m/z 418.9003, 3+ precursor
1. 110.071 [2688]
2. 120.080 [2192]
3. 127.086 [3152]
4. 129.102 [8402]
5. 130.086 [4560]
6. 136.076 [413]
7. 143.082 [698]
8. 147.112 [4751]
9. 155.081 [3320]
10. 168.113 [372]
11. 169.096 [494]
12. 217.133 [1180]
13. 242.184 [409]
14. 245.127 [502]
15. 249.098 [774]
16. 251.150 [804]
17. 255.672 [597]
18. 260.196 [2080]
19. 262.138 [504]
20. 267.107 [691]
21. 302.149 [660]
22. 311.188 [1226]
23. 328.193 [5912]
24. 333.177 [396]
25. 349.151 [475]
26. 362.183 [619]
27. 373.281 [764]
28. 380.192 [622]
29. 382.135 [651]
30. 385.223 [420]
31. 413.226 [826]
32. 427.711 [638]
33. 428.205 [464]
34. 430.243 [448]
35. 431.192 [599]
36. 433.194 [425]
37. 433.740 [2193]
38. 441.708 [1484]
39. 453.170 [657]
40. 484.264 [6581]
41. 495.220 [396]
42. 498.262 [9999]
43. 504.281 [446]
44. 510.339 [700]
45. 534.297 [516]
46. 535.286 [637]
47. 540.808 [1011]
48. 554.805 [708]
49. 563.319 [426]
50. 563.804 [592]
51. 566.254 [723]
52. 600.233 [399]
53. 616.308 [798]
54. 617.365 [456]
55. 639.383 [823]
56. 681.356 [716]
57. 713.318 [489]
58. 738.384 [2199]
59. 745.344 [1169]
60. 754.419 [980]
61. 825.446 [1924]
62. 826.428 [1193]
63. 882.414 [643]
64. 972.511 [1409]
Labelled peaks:
147.112 y1 +K
260.196 y2 +L
373.281 y3 +L
510.339 y4 +H
255.672 y4^2
639.383 y5 +E
825.446 y7 +AD
413.226 y7^2
972.511 y8 +F
535.286 y9^2 +P
563.804 y10^2 +G
430.243 b4
616.308 b6 +AD
745.344 b7 +E
882.414 b8 +H
441.708 b8^2
129.102 y1-18
130.086 y1-17
242.184 y2-18
311.188 y5-18^2
168.113 b2-18
169.096 b2-17
433.194 b8-17^2
127.086 internal GP-28
155.081 internal GP
217.133 internal PF-28
245.127 internal PF
249.098 internal EH-18
251.150 internal HL
267.107 internal EH
302.149 internal GPF
362.183 internal EHL-18
380.192 internal EHL
382.135 internal DEH
431.192 internal PFAD
453.170 internal ADEH
495.220 internal DEHL
110.071 H immonium
120.080 F immonium
Leading candidate: KGPFADEHLLK
Probability: 90%
Modified residues: none
Elemental formula: C58H91N15O16
Share of listed intensity explained: 59%
Measured neutral mass: 1253.679 Da
Order not fixed by the main ion series: A5-D6

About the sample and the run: The digestion used trypsin. Fragment spectra were generated by HCD and measured on Orbitrap Exploris 480.